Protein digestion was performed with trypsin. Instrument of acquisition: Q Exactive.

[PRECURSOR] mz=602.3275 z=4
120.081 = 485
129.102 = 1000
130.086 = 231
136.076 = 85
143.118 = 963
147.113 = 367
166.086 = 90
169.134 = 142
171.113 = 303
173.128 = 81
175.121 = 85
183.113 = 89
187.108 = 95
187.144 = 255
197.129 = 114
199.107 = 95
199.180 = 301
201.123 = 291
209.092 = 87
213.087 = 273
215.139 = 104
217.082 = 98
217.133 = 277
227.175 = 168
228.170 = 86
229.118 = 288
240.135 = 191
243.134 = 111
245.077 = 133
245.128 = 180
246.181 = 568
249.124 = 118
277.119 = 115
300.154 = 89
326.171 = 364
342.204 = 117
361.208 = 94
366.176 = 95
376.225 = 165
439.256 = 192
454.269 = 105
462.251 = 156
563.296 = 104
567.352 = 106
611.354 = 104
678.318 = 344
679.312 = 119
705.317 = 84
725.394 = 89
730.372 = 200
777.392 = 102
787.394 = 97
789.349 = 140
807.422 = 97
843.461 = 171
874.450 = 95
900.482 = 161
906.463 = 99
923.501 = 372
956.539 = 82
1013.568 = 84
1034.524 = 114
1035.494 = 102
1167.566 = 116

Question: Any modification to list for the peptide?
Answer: No reportable modification.

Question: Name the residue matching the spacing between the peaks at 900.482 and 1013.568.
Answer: A gap of 113.086 fits leucine or isoleucine (L/I), residue mass 113.084.

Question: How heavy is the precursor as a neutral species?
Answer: 2405.281 Da, the result of (m/z minus 1.00728) times 4.

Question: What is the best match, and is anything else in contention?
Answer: AVFEKPDILLLDEPTNHLDVK
Assignment confidence: 99%

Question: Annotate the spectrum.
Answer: y1-18 129.102; a2 143.118; y2 246.181; immonium F 120.081; y8 923.501; y1 147.113; internal PDI 326.171; internal PTNHLD 678.318; b2 171.113; y1-17 130.086; internal PDIL 439.256; b8 900.482; y8^2+ 462.251; internal DIL 342.204; y10 1167.566; y9-18 1034.524; internal KPDI 454.269; y5 611.354; internal PTNHL 563.296; y8-17 906.463; b7 787.394; internal HLD 366.176; y3 361.208; y6 725.394; y2-18 228.170; b9 1013.568

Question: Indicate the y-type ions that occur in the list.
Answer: y1, y2, y3, y5, y6, y8 and y10.